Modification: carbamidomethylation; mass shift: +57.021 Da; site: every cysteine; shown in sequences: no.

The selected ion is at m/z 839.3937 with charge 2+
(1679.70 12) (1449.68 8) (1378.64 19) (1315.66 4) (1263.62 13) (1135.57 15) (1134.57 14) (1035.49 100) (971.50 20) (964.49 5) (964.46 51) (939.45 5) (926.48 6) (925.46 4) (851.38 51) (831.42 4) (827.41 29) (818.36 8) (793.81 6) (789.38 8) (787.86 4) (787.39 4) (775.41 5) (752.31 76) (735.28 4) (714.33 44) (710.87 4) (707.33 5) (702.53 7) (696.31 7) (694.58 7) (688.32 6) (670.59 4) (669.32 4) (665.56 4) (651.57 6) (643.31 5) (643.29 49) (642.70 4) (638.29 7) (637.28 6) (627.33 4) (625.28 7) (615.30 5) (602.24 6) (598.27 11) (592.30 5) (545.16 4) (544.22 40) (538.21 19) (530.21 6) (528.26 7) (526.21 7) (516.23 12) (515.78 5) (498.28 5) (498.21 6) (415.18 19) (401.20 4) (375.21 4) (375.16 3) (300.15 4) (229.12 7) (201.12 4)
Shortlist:
#1 DLADEVALVDVM(ox)EDK [very strong, 99%]
Molecular formula: C70H116N16O29S
Calculated monoisotopic mass: 1676.7815 Da
Precursor mass error: -5.1 ppm
Intensity explained: 77%
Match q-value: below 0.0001
From protein: L-lactate dehydrogenase A chain (LDHA, P19858)
Taxon: Bos taurus
Precursor neutral mass: 1676.773 Da
Order taken from the database: D1-L2, M12-K15
Peak labels: 538.21 y4, 637.28 y5, 752.31 y6, 851.38 y7, 964.46 y8, 1035.49 y9, 1134.57 y10, 1263.62 y11, 1378.64 y12, 1449.68 y13, 229.12 b2, 300.15 b3, 415.18 b4, 544.22 b5, 643.29 b6, 714.33 b7, 827.41 b8, 926.48 b9, 688.32 y6-64, 735.28 y6-17, 971.50 y9-64, 526.21 b5-18, 625.28 b6-18, 696.31 b7-18, 201.12 a2, 516.23 a5, 615.30 a6, 1135.57 y10 13C

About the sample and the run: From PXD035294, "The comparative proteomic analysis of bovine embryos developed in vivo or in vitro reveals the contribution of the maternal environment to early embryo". The sample material stems from Bos taurus. The study compares the proteome of bovine embryos developed in vivo (recovered from superovulated, inseminated donors) with embryos produced in vitro, to assess the maternal contribution to early development. Pools of 4 grade-1 embryos at five stages (4-6 cell, 8-12 cell, morula, compact morula, blastocyst) were analysed by label-free quantitative nanoLC-MS/MS, with 3-4 pools per origin and stage. Recorded for this sample: material: pool of 4 embryos; time: 8-12 cell stage. Proteolysis was carried out with trypsin. Mass spectrometer used: timsTOF.